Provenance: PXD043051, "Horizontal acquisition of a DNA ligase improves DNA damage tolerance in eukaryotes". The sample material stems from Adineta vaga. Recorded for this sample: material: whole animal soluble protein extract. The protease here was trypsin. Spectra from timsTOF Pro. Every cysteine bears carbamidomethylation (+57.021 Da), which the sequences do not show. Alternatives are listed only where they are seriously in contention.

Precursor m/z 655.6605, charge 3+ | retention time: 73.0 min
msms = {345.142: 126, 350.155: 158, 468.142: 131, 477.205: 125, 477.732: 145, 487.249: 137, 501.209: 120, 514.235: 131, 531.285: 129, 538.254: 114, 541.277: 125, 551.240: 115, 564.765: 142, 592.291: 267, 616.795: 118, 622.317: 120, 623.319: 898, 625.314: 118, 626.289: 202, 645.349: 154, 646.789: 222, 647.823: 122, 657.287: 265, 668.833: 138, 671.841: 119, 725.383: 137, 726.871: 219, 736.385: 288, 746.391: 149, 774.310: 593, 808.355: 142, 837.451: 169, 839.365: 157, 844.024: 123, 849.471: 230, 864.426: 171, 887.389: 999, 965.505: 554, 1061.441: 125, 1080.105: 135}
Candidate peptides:
1) ADSSHFELLQTLGAGSFGK	0.90
PTMs: none
Molecular formula: C87H133N23O29
Error: -2.2 ppm
Residues whose order the peaks leave open: A1-E7, G13-K19
Peak annotations: 887.389 -> b8 | 623.319 -> y7 | 774.310 -> b7 | 965.505 -> y10 | 736.385 -> y8 | 726.871 -> b14-18^2+ | 837.451 -> y9 | 564.765 -> b10^2+ | 725.383 -> y14-18^2+ | 531.285 -> y11-17^2+ | 501.209 -> internal SHFE | 671.841 -> b12^2+